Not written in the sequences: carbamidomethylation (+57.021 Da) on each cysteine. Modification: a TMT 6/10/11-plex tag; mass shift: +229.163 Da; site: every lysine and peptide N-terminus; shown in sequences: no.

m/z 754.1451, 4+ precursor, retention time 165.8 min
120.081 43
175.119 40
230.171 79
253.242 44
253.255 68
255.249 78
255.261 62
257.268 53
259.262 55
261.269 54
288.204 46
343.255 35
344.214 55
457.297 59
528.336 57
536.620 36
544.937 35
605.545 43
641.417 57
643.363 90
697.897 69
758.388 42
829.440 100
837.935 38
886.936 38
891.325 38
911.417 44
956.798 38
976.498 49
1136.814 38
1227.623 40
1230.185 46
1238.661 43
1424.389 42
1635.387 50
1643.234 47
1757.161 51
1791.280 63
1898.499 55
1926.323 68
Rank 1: NLADDTTEDSLKEFFPESVEIR
Confidence: 0.90
Mods: only the fixed ones; Theoretical neutral mass: 3012.5334 Da; Precursor error: +5.9 ppm; Intensity explained: 29%; Cleavages seen: 8 of 21; Taxon: Mytilus galloprovincialis; Order not fixed by the main ion series: T6-F15, P16-E20
Identified fragments:
F immonium	120.081
y1	175.119
intact tag	230.171
y2	288.204
b1	344.214
b2	457.297
b3	528.336
b4	643.363
b5	758.388
y7	829.440

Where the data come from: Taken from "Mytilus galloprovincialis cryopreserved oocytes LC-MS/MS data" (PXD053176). This one is from Mytilus galloprovincialis. Sample details: material: oocytes; multiplexed conditions: seawater control, DMSO 1.5 M, ethylene glycol 1.5 M, each cryoprotectant with flash freezing or monitored slow freezing; fraction: 3. Enzyme: trypsin. Measured on LTQ Orbitrap Elite.